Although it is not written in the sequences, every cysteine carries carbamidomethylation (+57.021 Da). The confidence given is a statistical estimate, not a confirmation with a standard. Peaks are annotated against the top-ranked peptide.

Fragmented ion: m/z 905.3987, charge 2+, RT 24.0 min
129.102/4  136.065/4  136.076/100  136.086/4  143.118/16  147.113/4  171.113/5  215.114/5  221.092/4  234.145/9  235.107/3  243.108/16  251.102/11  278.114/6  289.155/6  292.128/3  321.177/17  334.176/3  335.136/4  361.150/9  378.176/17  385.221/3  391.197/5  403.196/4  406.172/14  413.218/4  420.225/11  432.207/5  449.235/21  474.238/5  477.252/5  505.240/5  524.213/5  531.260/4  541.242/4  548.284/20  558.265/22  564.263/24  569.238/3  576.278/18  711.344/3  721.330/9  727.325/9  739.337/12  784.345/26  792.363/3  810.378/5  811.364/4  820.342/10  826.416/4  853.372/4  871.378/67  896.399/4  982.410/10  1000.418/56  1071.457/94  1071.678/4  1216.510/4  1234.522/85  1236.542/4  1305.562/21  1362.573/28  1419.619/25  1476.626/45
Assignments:
* 136.076 = imm Y
* 1071.457 = y10
* 1234.522 = y11
* 1476.626 = y15
* 1362.573 = y13
* 1419.619 = y14
* 558.265 = b7-H2O
* 1305.562 = y12
* 548.284 = a7
* 576.278 = b7
* 143.118 = a2
* 243.108 = GGGA internal
* 739.337 = b8
* 251.102 = YS internal
* 820.342 = y16²⁺
* 721.330 = b8-H2O
* 278.114 = YGG internal
* 391.197 = b4
* 505.240 = b6
* 171.113 = b2
* 147.113 = y1
* 335.136 = YGGG internal
* 896.399 = prec-H2O²⁺
* 1216.510 = y11-H2O
* 129.102 = y1-H2O
* 221.092 = YG internal
* 334.176 = b3
* 711.344 = a8
* 292.128 = GAY internal
* 235.107 = AY internal
Suggested sequence: GIYGGGAYSESGYDQSAK (prob. 0.98)
Formula: C78H112N20O30
Theoretical neutral mass: 1808.7853 Da
Share of listed intensity explained: 61%
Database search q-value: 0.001
Source protein: Uncharacterized protein (NEZAVI_LOCUS13122, A0A9P0MRR1)
Location: 734-751
Neutral mass: 1808.783 Da

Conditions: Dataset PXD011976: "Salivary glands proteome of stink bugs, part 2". The origin of the sample is Nezara viridula. Sample conditions: material: salivary glands; sex and stage: mature female; extract: soluble protein extract, trypsin digest. Digestion was done with trypsin. Spectrometer: Q Exactive Plus.